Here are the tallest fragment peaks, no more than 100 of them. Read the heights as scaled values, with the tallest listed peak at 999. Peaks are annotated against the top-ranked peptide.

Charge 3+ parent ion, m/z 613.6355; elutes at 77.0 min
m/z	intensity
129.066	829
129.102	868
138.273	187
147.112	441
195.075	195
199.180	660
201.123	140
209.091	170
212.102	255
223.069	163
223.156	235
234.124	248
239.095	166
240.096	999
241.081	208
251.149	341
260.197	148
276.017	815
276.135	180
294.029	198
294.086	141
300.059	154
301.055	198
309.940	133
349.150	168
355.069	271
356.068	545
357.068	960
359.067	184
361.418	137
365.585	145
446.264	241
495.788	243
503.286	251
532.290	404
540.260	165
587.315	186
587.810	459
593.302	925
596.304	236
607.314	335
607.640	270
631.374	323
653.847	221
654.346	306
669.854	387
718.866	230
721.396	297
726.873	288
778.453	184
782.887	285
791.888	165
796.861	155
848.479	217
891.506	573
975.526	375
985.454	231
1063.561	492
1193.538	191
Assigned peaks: 147.11 y1, 260.20 y2, 503.29 y4, 631.37 y5, 778.45 y6, 446.26 y7(2+), 1063.56 y9, 532.29 y9(2+), 669.85 y11(2+), 726.87 y12(2+), 129.10 y1-18, 587.32 y10-18(2+), 587.81 y10-17(2+), 782.89 y13-17(2+), 240.10 b2-18, 241.08 b2-17, 607.64 p-18(3+)
Top hit: EQENFQGDLFKENIK
Probability: 0.99
Mods: none
Formula: C81H123N21O28
Cleavages seen: 9 of 14
Source protein: IolS (BATR1942_17900, A0ABM5M2W5)
Location: 229-243
Neutral mass: 1837.885 Da
Order not shown by the fragments: E1-E3, F5-Q6, G7-D8, E12-N13

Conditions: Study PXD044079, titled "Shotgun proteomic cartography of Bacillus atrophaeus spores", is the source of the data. Biological source: Bacillus atrophaeus ATCC 9372. Experimental condition: strain: ATCC 9372; material: spores; extract: SDS-PAGE single band, trypsin digest. Proteins were subjected to digestion with trypsin. Spectra from Q Exactive HF.